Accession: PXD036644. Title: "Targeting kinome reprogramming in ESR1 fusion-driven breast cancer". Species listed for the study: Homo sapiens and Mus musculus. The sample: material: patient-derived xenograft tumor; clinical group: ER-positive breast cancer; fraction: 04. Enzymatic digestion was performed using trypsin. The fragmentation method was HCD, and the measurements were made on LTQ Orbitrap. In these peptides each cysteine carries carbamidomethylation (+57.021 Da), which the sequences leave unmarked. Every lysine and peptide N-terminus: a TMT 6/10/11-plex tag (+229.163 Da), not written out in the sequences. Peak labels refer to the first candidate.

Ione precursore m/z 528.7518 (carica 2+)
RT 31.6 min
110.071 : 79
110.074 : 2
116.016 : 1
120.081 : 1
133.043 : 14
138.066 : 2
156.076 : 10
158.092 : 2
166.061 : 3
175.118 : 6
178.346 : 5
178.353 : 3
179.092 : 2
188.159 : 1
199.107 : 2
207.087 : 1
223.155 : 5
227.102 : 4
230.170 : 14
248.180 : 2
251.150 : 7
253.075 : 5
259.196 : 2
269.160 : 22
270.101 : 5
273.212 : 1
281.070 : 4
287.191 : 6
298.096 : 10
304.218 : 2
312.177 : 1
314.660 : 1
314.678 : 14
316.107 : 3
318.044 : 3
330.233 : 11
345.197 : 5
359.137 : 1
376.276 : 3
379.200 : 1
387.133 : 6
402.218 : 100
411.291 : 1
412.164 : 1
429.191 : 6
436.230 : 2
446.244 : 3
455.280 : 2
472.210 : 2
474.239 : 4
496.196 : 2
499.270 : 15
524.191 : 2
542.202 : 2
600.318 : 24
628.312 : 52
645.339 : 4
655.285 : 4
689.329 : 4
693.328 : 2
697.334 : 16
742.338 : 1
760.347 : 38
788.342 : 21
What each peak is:
110.071	imm(H)
133.043	imm(C(cam))
199.107	int PE-28
227.102	int PE
230.170	intact tag
251.150	y2-18
259.196	a1
269.160	y2
270.101	int CH-28
287.191	b1
298.096	int CH
387.133	int PEC
402.218	b2
429.191	y3
499.270	b3
524.191	int PECH
600.318	a4
628.312	b4
655.285	y5
760.347	a5
788.342	b5
Best candidate: GDPECHL - fairly high
Modifications: only the fixed ones | Elemental formula: C41[13C]4H70N11[15N]O15S | Matched intensity: 74% | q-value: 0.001 | Measured neutral mass: 1055.489 Da | Peptide ends: one end was not made by the enzyme